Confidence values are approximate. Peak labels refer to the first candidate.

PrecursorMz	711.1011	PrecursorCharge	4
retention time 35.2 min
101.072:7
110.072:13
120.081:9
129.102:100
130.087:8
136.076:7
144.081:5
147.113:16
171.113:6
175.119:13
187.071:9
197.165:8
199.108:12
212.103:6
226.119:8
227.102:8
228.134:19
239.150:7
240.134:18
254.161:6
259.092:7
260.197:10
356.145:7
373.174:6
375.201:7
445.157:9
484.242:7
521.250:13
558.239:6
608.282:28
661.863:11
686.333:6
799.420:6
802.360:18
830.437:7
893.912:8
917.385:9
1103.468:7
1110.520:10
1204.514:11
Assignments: 175.119 [y1 +R], 521.250 [y5], 608.282 [y6 +S], 373.174 [y7++ +H], 802.360 [y8 +G], 917.385 [y9 +D], 1103.468 [y10 +W], 1204.514 [y11 +T], 893.912 [y16++], 686.333 [b6], 799.420 [b7 +I], 356.145 [int. PEE], 445.157 [int. GEEE], 484.242 [int. KPEE], 101.072 [imm. Q], 110.072 [imm. H]
Candidate peptides:
* KIGEEEIQKPEEKVTWDGHSGSMAR, 0.90
Calculated mass: 2840.3763 Da | Error: -0.4 ppm | Share of listed intensity explained: 35% | Source protein: Splicing factor 3A subunit 1 (SF3A1, Q15459) | Protein's organism: Homo sapiens

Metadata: The biological source of the sample is Homo sapiens. Conditions of this sample: material: peripheral blood mononuclear cells; treatment: untreated control; extract: nuclear proteins; method: Q Exactive LC-MS/MS. The sample was digested using trypsin. Fragment ions were generated by HCD.